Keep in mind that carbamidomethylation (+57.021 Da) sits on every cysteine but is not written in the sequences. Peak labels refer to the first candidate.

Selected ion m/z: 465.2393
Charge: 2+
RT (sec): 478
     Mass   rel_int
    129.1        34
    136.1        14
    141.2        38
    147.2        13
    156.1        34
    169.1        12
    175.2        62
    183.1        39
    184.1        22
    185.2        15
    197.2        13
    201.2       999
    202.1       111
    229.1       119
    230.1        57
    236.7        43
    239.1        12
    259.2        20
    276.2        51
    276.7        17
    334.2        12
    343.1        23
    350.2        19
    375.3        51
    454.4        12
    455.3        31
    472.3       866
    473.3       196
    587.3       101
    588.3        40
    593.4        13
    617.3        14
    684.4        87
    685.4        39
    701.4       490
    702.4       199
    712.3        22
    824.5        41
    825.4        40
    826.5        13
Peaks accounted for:
y1: 175.2
y2: 276.2
y3: 375.3
y4: 472.3
y4^2: 236.7
y5: 587.3
y6: 701.4
b2: 229.1
b3: 343.1
y2-NH3: 259.2
y4-NH3: 455.3
y6-NH3: 684.4
a2: 201.2
y4 iso1: 473.3
y5 iso1: 588.3
y6-NH3 iso1: 685.4
y6 iso1: 702.4
Putative peptide: DINDPVTR
Probability: 0.99
Other contenders: none close
PTMs: none
Molecular formula: C38H64N12O15
Precursor mass error: +2.8 ppm
Explained intensity: 85%
Bonds covered: 6 of 7
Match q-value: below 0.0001
Taxon: Nitrosopumilus maritimus
Observed mass: 928.464 Da

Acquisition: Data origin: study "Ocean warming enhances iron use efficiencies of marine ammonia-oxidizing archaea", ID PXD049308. In terms of species, the sample is from Nitrosopumilus maritimus SCM1. Experimental condition: strain: SCM1; material: whole cells; medium: trace metal clean medium with 1 mM ammonia. Digestion enzyme: trypsin. Spectra from Orbitrap Fusion. Low-resolution MS/MS; allow 0.5 m/z on fragment masses.